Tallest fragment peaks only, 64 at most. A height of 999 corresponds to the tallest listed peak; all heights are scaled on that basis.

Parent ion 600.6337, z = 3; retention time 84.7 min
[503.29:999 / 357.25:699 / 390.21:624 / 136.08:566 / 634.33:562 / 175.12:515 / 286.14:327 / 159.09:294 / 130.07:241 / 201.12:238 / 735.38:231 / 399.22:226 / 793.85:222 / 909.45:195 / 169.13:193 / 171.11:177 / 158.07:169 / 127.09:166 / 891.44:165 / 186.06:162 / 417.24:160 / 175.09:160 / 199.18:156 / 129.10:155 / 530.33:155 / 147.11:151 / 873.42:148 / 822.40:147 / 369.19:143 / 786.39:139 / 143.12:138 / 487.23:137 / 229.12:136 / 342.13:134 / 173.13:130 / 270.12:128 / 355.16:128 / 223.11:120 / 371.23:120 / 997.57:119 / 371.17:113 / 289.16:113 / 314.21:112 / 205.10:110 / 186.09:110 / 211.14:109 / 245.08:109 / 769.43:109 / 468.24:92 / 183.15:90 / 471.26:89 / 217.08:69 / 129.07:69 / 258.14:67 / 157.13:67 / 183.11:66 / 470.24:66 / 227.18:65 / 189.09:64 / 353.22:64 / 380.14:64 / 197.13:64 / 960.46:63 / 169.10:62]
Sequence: IDGLLSYESSTMLTNR - high
Elemental formula: C76H126N20O28S; Precursor error: +1.2 ppm; Explained intensity: 53%; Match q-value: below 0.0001; Residues whose order the peaks leave open: I1-D2, L5-E8
Explained peaks:
  175.12 y1
  289.16 y2
  390.21 y3
  503.29 y4
  634.33 y5
  735.38 y6
  822.40 y7
  909.45 y8
  786.39 y14^2
  229.12 b2
  286.14 b3
  399.22 b4
  891.44 b8
  960.46 b9-H2O
  201.12 a2
  258.14 a3
  371.23 a4
  143.12 internal GL-CO
  171.11 internal GL
  189.09 internal ST
  199.18 internal LL-CO
  217.08 internal ES
  227.18 internal LL
  314.21 internal LLS
  380.14 internal SYE
  136.08 immonium Y

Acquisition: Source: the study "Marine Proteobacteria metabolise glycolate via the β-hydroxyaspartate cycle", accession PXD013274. This one is from Paracoccus denitrificans PD1222. Experimental condition: strain: PD1222; material: cells; time: mid-exponential phase; extract: SDS lysate, tryptic peptides (SP3). Protease: trypsin. MS used: Q Exactive.